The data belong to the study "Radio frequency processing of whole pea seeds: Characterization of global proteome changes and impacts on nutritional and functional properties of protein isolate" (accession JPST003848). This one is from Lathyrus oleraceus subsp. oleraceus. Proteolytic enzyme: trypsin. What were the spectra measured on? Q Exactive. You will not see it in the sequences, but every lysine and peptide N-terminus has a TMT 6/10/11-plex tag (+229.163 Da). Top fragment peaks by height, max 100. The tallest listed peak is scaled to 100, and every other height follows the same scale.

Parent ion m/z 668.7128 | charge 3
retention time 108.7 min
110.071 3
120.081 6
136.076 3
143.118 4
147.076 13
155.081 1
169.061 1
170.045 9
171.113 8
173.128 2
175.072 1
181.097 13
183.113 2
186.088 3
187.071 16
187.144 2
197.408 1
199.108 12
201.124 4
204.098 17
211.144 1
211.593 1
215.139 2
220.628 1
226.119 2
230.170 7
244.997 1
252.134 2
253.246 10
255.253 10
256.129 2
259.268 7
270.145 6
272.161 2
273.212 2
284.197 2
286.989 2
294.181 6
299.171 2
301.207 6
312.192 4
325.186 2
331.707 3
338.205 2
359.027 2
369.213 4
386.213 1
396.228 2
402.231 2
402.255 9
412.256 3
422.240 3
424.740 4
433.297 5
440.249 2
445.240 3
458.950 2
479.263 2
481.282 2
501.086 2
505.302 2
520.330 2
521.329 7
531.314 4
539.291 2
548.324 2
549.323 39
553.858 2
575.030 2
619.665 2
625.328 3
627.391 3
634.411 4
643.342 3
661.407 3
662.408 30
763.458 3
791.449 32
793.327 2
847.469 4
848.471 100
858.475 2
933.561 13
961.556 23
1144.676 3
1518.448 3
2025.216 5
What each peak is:
b(6)	848.47
b(3)	549.32
b(5)	791.45
b(4)	662.41
b(7)	961.56
y(2)	204.10
y(2)-NH3	187.07
internal PT-H2O	181.10
y(1)	147.08
a(7)	933.56
internal PT	199.11
b(2)	402.26
internal GI	171.11
cleaved tag	230.17
a(3)	521.33
internal LPT-H2O	294.18
Imm-F	120.08
b(1)	301.21
internal PTLG	369.21
internal LPT	312.19
internal IS	201.12
a(4)	634.41
b(3)-H2O	531.31
internal GI-CO	143.12
y(7)	643.34
y(2)-H2O	186.09
a(5)	763.46
y(5)	445.24
y(7)-H2O	625.33
internal PTLGA	440.25
a(1)	273.21
internal IS-CO	173.13
internal GII	284.20
internal TLG	272.16
internal IS-H2O	183.11
internal TL-CO	187.14
internal LGAG	299.17
internal TL	215.14
internal LP	211.14
internal SS	175.07
First choice: ATFLEGIISSLPTLGAGQ
Certainty: 0.99
Theoretical neutral mass: 2003.1142 Da
Share of listed intensity explained: 75%
Observed mass: 2003.117 Da
Peptide ends: one end was not made by the enzyme
Stretches of unproven order: I8-L11, P12-T13, L14-A16